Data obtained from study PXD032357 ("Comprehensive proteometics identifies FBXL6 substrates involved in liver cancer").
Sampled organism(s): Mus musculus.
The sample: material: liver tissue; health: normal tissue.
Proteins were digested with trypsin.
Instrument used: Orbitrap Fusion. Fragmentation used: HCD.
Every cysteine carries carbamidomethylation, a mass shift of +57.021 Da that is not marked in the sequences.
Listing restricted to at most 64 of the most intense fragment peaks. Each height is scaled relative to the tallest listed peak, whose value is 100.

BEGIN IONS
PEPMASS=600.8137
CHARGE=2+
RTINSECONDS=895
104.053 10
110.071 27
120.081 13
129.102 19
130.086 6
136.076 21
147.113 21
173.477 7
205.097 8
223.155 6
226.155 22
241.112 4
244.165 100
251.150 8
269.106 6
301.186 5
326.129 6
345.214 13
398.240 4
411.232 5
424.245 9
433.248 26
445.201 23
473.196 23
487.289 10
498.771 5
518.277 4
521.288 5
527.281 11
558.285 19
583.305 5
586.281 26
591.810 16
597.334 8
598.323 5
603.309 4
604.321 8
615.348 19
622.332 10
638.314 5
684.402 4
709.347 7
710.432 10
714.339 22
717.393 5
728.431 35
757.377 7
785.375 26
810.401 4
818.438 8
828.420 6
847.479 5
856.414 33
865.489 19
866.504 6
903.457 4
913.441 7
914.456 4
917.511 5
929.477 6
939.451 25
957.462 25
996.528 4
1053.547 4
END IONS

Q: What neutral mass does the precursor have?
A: 1199.613 Da, obtained as 2 × (m/z − 1.00728).

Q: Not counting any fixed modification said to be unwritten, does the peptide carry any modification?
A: Nope.

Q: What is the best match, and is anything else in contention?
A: {"FGMHLQAATPK": 0.99}

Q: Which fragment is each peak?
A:
- 104.053: immonium M
- 110.071: immonium H
- 120.081: immonium F
- 129.102: y1-H2O
- 130.086: y1-NH3
- 147.113: y1
- 205.097: b2
- 223.155: int HL-CO
- 226.155: y2-H2O
- 241.112: int MH-CO
- 244.165: y2
- 251.150: int HL
- 269.106: int MH
- 326.129: int GMH
- 345.214: y3
- 398.240: y4-H2O
- 424.245: y8-H2O^2+
- 433.248: y8^2+
- 445.201: a4
- 473.196: b4
- 487.289: y5
- 498.771: y9^2+
- 518.277: y10-H2O^2+
- 527.281: y10^2+
- 558.285: a5
- 586.281: b5
- 591.810: parent-H2O^2+
- 597.334: y6-H2O
- 598.323: y6-NH3
- 615.348: y6
- 714.339: b6
- 728.431: y7
- 757.377: a7
- 785.375: b7
- 828.420: a8
- 847.479: y8-H2O
- 856.414: b8
- 865.489: y8
- 939.451: b9-H2O
- 957.462: b9
- 996.528: y9
- 1053.547: y10

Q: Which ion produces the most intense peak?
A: Ion y2 is the peak at m/z 244.165: the last 2 residues (PK), charge 1+.

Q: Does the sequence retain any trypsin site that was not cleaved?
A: There are none.

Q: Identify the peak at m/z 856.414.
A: Ion b8 is the peak at m/z 856.414: the first 8 residues (FGMHLQAA), charge 1+.

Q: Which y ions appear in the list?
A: y1, y2, y3, y5, y6, y7, y8, y9 and y10.